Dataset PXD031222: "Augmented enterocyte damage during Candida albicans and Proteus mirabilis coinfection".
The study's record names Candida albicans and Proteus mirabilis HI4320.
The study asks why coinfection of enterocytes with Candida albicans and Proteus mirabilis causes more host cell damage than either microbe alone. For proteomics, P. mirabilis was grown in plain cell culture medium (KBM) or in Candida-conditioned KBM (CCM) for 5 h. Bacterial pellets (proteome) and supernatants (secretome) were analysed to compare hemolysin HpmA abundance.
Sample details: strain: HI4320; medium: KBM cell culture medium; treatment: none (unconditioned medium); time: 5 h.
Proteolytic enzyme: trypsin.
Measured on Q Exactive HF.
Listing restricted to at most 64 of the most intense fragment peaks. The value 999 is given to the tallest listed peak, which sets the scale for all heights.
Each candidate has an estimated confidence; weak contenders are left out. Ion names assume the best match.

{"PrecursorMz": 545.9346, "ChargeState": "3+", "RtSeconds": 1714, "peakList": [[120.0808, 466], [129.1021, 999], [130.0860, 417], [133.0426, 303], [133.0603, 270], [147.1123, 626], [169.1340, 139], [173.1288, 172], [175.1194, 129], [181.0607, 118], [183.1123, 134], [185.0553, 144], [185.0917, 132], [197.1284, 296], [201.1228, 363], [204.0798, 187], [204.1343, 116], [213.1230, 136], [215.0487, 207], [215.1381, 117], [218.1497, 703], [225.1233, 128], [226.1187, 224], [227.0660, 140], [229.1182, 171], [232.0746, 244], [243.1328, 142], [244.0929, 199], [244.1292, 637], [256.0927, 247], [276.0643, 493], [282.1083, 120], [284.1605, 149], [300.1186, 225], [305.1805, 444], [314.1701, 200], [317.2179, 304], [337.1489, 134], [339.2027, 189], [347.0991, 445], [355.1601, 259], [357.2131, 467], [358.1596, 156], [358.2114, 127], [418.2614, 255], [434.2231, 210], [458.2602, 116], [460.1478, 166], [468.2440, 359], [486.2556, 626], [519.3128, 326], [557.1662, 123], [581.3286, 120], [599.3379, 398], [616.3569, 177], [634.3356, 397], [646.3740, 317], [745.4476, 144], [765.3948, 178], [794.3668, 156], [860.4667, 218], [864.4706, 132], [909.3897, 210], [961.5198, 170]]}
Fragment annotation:
| m/z | ion |
|---|---|
| 147.1123 | y1 +K |
| 218.1497 | y2 +A |
| 317.2179 | y3 +V |
| 418.2614 | y4 +T |
| 519.3128 | y5 +T |
| 634.3356 | y6 +D |
| 794.3668 | y7 +C[Carbamidomethyl] |
| 909.3897 | y8 +D |
| 244.1292 | b2 +KD |
| 357.2131 | b3 +I |
| 486.2556 | b4 +E |
| 599.3379 | b5 +L |
| 129.1021 | y1-H2O |
| 130.0860 | y1-NH3 |
| 201.1228 | y2-NH3 |
| 226.1187 | b2-H2O |
| 339.2027 | b3-H2O |
| 468.2440 | b4-H2O |
| 581.3286 | b5-H2O |
| 458.2602 | a4 |
| 215.1381 | internal-IE-CO |
| 225.1233 | internal-IE-H2O |
| 229.1182 | internal-DI |
| 243.1328 | internal-IE |
| 244.0929 | internal-QD |
| 276.0643 | internal-DC[Carbamidomethyl] |
| 358.1596 | internal-DIE |
| 133.0426 | immonium C(cam) |
Best candidate: KDIELQDC[Carbamidomethyl]DTTVAK (confidence 0.99)
PTMs: carbamidomethylation on C8; Elemental formula: C67H114N18O27S; Monoisotopic mass: 1634.7822 Da; Precursor mass error: -0.1 ppm; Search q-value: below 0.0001; Protein match: Major fimbrial subunit (pmfA, Q04681); Species: Proteus mirabilis; Measured neutral mass: 1634.782 Da
Looks chimeric with: AC[Carbamidomethyl]DVVLETGK (2+), giving y2 204.1343, b2 232.0746, y3 305.1805, b3 347.0991, y4 434.2231, y6 646.3740, y7 745.4476, y8 860.4667